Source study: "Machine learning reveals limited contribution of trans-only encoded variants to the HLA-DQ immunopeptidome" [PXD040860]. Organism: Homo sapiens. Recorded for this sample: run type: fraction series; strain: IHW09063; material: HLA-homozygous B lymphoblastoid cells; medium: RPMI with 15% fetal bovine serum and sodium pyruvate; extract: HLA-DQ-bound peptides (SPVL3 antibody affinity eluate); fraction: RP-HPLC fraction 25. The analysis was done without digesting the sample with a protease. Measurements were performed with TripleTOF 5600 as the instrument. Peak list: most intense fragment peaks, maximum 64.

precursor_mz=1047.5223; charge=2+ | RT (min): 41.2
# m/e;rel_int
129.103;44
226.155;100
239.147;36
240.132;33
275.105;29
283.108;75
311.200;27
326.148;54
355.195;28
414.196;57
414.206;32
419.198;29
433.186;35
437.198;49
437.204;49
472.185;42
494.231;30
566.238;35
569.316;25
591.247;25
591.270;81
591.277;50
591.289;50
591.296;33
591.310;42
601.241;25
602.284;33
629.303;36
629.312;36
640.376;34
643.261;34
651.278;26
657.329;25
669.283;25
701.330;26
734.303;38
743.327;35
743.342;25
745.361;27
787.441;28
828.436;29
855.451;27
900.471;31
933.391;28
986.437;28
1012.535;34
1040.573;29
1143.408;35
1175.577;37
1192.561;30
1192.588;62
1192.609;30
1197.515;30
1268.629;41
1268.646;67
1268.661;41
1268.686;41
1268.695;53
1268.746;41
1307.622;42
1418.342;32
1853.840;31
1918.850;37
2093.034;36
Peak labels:
414.196 → b4
494.231 → y4
591.277 → y5
640.376 → b6
787.441 → b7
1175.577 → y10-NH3
1192.561 → y10
1307.622 → y11
Peptide call: IEGNLIFDPNNYLPKESM (0.90)
Chemical formula: C94H144N22O30S
Share of listed intensity explained: 13%
Backbone bonds with an ion: 6 of 17
From protein: Apolipoprotein B-100 (APOB, P04114)
Measured neutral mass: 2093.030 Da
Stretches of unproven order: I1-N4, P9-L13, K15-M18